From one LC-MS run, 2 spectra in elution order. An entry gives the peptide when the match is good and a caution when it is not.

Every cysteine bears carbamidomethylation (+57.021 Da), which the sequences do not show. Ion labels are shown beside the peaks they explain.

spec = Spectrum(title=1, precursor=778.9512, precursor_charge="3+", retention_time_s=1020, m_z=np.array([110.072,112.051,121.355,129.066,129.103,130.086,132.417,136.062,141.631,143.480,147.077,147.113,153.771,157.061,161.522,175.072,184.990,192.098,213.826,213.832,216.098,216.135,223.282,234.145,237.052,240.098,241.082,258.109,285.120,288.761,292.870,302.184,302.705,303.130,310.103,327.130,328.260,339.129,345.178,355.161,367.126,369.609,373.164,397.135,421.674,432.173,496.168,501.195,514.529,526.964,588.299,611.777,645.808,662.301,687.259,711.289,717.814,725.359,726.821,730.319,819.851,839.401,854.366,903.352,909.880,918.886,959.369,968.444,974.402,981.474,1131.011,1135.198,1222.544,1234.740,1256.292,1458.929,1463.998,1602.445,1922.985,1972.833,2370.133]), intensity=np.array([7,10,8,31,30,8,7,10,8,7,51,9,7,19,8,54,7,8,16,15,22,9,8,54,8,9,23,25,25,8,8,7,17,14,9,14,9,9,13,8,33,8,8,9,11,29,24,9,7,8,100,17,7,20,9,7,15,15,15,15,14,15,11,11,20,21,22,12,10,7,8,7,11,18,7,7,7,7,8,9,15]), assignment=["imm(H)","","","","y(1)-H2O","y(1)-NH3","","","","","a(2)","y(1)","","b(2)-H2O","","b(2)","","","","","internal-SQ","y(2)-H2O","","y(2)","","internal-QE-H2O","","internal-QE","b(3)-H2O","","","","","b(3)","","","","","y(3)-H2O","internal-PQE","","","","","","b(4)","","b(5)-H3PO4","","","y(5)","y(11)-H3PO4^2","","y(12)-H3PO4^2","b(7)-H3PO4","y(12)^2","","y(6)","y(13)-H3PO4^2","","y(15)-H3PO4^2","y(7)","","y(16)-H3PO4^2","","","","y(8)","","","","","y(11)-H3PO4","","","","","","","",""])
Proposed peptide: SSQES[+79.9663]GEETGS[+79.9663]QENHPQESK, 95%
Precursor error: -0.2 ppm

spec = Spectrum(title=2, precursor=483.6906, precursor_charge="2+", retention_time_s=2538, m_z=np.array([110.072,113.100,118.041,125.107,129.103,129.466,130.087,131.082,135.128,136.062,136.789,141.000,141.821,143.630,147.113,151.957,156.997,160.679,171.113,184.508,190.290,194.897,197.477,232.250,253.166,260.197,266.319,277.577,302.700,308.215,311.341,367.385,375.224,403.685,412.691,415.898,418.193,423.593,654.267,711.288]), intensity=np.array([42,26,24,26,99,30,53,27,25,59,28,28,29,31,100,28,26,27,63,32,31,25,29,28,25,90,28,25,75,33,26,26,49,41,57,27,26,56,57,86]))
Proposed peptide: unidentified

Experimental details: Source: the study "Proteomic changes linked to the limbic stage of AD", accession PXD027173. Sample: Homo sapiens. Sample details: material: brain tissue, CA1 field of hippocampus; clinical group: Alzheimer's disease (Braak stage III-IV); extract: Fe(III)-IMAC phosphopeptide enrichment. Proteolysis was carried out with trypsin. These are HCD spectra acquired on Q Exactive HF.